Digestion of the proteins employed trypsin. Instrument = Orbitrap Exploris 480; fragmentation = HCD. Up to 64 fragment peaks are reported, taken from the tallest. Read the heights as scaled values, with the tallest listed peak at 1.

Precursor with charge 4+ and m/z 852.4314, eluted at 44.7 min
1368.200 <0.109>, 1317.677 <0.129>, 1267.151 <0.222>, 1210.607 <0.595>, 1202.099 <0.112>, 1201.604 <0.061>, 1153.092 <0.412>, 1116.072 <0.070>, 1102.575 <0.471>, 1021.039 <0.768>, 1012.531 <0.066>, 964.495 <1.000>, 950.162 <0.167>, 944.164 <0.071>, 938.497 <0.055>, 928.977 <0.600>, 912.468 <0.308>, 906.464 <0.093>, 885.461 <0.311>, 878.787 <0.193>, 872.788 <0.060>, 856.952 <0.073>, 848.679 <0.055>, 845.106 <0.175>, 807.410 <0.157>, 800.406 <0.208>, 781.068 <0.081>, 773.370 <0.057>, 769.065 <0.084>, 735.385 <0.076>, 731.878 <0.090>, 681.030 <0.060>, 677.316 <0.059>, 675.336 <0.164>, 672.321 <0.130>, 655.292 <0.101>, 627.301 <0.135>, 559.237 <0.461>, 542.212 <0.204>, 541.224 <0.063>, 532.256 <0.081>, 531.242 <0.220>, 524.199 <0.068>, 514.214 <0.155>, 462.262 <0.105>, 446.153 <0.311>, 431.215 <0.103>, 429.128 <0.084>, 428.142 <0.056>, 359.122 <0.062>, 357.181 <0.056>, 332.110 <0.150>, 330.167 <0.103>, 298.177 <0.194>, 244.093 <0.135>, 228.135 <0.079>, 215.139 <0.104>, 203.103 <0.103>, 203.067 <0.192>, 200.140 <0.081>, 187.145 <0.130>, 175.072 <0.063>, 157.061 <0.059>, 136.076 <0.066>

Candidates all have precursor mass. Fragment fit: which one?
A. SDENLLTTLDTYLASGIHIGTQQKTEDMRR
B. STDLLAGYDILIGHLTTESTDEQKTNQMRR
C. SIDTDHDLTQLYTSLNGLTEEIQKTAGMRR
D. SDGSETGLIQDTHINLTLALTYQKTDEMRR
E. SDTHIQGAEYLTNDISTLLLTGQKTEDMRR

Result: A, SDENLLTTLDTYLASGIHIGTQQKTEDMRR. A count of matched b and y ions gives 29 for A, 2 for B, 1 for C, 3 for D and 4 for E.

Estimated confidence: 99%
Matched peaks: Imm-Y 136.076 | a(2) 175.072 | internal LT-CO 187.145 | internal NL-CO 200.140 | b(2) 203.067 | internal TT 203.103 | internal LT 215.139 | internal NL 228.135 | internal EN 244.093 | internal TLD 330.167 | b(3) 332.110 | internal DEN 359.122 | b(4)-H2O 428.142 | b(4)-NH3 429.128 | internal TTLD 431.215 | b(4) 446.153 | y(3) 462.262 | a(5) 531.242 | b(5)-H2O 541.224 | b(5)-NH3 542.212 | b(5) 559.237 | b(6)-NH3 655.292 | b(6) 672.321 | y(11)++ 675.336 | y(18)+++ 681.030 | y(12)++ 731.878 | y(19)+++ 735.385 | y(20)+++ 769.065 | b(7) 773.370 | y(13)++ 800.406 | y(21)+++ 807.410 | y(22)+++ 845.106 | y(14)++ 856.952 | y(23)+++ 878.787 | y(15)++ 885.461 | y(24)+++ 912.468 | y(16)++ 928.977 | y(25)+++ 950.162 | y(17)++ 964.495 | y(18)-NH3++ 1012.531 | y(18)++ 1021.039 | y(19)++ 1102.575 | y(20)++ 1153.092 | y(21)-H2O++ 1201.604 | y(21)-NH3++ 1202.099 | y(21)++ 1210.607 | y(22)++ 1267.151 | y(23)++ 1317.677 | y(24)++ 1368.200